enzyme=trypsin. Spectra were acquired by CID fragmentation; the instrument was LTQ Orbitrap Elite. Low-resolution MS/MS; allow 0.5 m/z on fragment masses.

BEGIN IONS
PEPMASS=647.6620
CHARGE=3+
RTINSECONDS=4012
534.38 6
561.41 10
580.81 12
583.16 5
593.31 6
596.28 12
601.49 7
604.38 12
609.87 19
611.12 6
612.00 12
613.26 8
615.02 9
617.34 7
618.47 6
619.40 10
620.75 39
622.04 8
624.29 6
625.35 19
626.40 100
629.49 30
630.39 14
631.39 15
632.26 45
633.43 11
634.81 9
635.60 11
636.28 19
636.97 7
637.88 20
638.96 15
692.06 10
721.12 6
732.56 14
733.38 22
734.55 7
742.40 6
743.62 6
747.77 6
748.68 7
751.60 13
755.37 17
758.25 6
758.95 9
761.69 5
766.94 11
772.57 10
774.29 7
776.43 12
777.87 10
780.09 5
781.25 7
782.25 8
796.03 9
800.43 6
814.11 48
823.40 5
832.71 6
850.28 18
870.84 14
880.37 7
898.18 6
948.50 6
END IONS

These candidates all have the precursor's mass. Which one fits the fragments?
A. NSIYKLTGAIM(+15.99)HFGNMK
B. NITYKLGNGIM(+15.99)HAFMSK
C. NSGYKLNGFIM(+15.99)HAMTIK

A = NSIYKLTGAIM(+15.99)HFGNMK. Number of matched b and y ions: 12 for A, 6 for B and 4 for C.

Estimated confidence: confident
Marked peaks:
y10++	561.41
y5+	596.28
y11++	612.00
y13++	732.56
y6+	733.38
y6+ 13C	734.55
y14++	814.11
y7+	880.37
b9+	948.50